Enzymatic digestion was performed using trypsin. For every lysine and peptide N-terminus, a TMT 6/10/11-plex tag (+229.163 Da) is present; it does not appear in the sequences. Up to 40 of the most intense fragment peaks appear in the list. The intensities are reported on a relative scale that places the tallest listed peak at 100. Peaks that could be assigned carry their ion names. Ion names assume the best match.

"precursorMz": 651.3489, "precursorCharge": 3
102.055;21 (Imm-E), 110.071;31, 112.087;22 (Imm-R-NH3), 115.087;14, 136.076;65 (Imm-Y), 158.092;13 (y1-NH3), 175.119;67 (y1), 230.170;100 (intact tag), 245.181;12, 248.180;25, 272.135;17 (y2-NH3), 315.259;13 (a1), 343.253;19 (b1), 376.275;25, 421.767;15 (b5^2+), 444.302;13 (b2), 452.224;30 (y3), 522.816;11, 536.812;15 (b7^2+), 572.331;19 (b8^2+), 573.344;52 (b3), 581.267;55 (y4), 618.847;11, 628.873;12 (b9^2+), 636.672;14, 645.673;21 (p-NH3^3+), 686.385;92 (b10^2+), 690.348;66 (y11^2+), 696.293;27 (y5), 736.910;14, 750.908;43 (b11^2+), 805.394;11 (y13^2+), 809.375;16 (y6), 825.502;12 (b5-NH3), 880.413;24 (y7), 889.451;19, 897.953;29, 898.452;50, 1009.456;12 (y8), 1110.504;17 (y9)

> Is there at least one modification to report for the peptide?
No, none to report.

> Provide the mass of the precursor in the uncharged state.
That works out to 1951.025 Da: (m/z − 1.00728) × 3.

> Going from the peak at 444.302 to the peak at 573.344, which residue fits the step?
The separation is 129.042, consistent with glutamate (E) at residue mass 129.043.

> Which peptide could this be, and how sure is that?
* ITELRTEAIDEYNR (high)

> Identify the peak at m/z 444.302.
That's b2 at m/z 444.302, in other words the first 2 residues (IT), charge 1+.

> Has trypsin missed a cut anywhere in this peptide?
1, C-terminal to R5.

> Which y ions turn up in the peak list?
y1, y3, y4, y5, y6, y7, y8, y9, y11 and y13.